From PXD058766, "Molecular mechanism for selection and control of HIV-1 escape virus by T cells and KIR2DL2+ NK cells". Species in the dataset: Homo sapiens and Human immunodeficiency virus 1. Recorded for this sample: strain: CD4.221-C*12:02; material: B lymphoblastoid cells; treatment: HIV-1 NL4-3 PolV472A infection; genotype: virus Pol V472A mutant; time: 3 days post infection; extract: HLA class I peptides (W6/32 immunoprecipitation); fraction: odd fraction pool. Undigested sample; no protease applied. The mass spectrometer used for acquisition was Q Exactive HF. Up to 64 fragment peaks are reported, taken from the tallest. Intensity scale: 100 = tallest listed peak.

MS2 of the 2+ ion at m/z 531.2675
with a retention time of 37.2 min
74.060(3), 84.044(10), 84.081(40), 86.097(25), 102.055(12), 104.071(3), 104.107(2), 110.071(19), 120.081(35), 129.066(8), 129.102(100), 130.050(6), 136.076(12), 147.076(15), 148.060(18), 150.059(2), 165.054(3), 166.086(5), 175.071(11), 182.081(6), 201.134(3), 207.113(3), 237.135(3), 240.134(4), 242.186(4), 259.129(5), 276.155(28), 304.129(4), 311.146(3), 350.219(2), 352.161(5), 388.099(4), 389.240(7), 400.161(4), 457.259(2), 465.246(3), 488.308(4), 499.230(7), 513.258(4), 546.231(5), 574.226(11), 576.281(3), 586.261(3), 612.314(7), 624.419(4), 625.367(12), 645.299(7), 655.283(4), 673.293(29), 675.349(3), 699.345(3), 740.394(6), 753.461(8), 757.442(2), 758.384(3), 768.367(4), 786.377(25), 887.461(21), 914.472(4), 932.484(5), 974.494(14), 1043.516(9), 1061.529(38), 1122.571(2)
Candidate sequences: {"SSFDHVIKE": "confident, 99%"}
Error: +1.4 ppm | Intensity explained: 68% | Backbone bonds with an ion: 8 of 8 | Order not fixed by the main ion series: none
Explained peaks:
y1	148.060
y2	276.155
y3	389.240
y4	488.308
y5	625.367
y6	740.394
y7	887.461
y8	974.494
b2	175.071
b5	574.226
b6	673.293
b7	786.377
b8	914.472
y1-H2O	130.050
y2-NH3	259.129
b3-H2O	304.129
b6-H2O	655.283
b7-H2O	768.367
a2	147.076
a5	546.231
a6	645.299
a7	758.384
p	1061.529
internal HV	237.135
internal IK	242.186
internal HVI	350.219
internal DHV	352.161
internal FDH	400.161
internal DHVI	465.246
internal FDHV	499.230
E-H2O immonium	84.044
K-NH3 immonium	84.081
L/I immonium	86.097
E immonium	102.055
H immonium	110.071
F immonium	120.081